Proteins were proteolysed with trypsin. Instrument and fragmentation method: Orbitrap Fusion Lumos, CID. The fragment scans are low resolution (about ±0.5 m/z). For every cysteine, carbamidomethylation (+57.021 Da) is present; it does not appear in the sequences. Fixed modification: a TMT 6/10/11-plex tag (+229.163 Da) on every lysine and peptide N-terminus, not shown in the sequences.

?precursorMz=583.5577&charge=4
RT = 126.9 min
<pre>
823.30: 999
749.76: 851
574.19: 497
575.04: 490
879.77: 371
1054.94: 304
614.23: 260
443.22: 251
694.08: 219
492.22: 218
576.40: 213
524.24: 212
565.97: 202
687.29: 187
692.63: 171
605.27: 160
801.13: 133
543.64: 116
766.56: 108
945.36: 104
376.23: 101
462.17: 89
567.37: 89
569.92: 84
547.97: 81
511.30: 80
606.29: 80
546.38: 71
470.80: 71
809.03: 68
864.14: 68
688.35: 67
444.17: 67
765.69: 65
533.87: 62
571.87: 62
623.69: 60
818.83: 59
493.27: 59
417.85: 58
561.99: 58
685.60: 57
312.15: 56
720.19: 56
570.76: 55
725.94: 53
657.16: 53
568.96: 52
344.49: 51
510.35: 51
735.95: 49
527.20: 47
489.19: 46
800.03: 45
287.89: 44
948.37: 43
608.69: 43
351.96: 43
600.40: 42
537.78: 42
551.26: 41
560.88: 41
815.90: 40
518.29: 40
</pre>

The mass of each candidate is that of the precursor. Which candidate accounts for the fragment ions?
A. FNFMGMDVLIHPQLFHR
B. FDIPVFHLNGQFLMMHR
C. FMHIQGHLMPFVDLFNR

B: FDIPVFHLNGQFLMMHR.

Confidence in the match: 99%
Assigned peaks:
- 312.15: y2
- 443.22: y3
- 574.19: y4
- 687.29: y5
- 510.35: y8++
- 567.37: y9++
- 623.69: y10++
- 692.63: y11++
- 462.17: y11+++
- 864.14: y14++
- 576.40: y14+++
- 614.23: y15+++
- 492.22: b2
- 605.27: b3
- 749.76: b11++
- 823.30: b12++
- 879.77: b13++
- 945.36: y7-NH3 or b14++
- 444.17: y3 isotope
- 493.27: b2 isotope
- 606.29: b3 isotope
- 688.35: y5 isotope